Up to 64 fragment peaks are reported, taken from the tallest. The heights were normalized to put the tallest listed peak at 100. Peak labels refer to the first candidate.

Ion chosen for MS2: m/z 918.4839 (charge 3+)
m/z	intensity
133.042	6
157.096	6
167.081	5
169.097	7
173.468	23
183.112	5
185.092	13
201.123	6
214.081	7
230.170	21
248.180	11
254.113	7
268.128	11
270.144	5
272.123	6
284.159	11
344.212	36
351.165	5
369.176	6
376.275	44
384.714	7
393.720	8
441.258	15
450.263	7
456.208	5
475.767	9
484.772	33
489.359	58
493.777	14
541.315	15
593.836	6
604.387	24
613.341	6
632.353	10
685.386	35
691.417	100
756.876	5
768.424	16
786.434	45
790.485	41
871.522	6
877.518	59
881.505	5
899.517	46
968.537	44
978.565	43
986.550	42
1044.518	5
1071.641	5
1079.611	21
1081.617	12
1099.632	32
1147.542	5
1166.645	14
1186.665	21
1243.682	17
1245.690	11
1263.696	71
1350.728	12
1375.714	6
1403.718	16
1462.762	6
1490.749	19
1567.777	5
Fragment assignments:
691.417,y(4)
1263.696,y(10)
877.518,y(6)
489.359,y(2)
899.517,b(6)
786.434,b(5)
376.275,y(1)
968.537,b(7)-H2O
978.565,y(7)
986.550,b(7)
790.485,y(5)
344.212,b(1)
685.386,b(4)
1099.632,b(8)
604.387,y(3)
230.170,whole tag
1186.665,b(9)
1079.611,y(8)
1490.749,b(12)
1243.682,b(10)
768.424,b(5)-H2O
1403.718,b(11)
1166.645,y(9)
185.092,int(SP)
1350.728,y(11)
1081.617,b(8)-H2O
1245.690,y(10)-H2O
632.353,y(10)^2
254.113,int(SPS-H2O)
201.123,int(LS)
272.123,int(SPS)
133.042,Imm-C(cam)
1375.714,a(11)
871.522,a(6)
157.096,int(SP-CO)
1462.762,a(12)
167.081,int(SP-H2O)
881.505,b(6)-H2O
183.112,int(LS-H2O)
1071.641,a(8)
1567.777,y(13)
Assignment: (+229.16)-NPPFTLSLSGC(+57.02)SPSTTSVSDLK(+229.16)
Certainty: 0.99
PTMs: a TMT 6/10/11-plex tag on the N-terminus, carbamidomethylation on C11 and a TMT 6/10/11-plex tag on K22 | Elemental formula: C114[13C]8H199N27[15N]2O40S | Matched intensity: 81% | Cleavages seen: 19 of 21 | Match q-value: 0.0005 | From protein: Ubiquitin-like domain-containing protein (CTHT_0006060, G0RYB1) | Taxon: Chaetomium thermophilum | Precursor neutral mass: 2752.430 Da

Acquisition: organism=Thermochaetoides thermophila. Sample conditions: strain: CGMCC 3.17990; material: mycelium; medium: CCM medium; time: 3 days growth; temperature: 30, 50 and 55 °C mixed in one TMT set; fraction: 16. The digestion used trypsin. MS2 spectra: HCD, acquired on Q Exactive Plus.